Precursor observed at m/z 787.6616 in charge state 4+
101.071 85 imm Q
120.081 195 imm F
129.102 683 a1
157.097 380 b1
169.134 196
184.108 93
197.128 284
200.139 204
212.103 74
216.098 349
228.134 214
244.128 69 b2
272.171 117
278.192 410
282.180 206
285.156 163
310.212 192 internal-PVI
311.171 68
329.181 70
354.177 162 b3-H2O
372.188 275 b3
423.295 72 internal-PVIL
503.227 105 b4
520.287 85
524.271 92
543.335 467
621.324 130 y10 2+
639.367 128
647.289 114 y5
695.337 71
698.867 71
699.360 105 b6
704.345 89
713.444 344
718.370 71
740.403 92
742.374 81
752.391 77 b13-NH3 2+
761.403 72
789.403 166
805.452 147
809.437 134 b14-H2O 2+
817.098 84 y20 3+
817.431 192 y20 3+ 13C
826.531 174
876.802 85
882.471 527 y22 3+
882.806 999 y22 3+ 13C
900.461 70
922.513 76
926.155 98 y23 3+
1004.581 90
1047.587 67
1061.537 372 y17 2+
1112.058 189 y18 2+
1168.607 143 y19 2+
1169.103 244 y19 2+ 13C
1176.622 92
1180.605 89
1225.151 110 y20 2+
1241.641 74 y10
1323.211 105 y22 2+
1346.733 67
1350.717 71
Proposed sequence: [Carbamyl]-ISQMPVILTPLHFDRDPLQKQPSC[Carbamidomethyl]QR (high, 90%)
Molecular formula: C137H223N41O40S2
Theoretical neutral mass: 3146.6117 Da
Intensity explained: 53%
Residues whose order the peaks leave open: P5-V6, P10-D16, P17-Q21, P22-R26

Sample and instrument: Species sampled: Homo sapiens. Experimental condition: extract: whole proteome; method: triplex SILAC (light/medium/heavy), basic reversed-phase fractionation, Q Exactive; silac mix: light DMSO, medium lenalidomide 1 uM, heavy lenalidomide 10 uM; fraction: 05. Peptides were generated by digestion with trypsin. These are HCD spectra.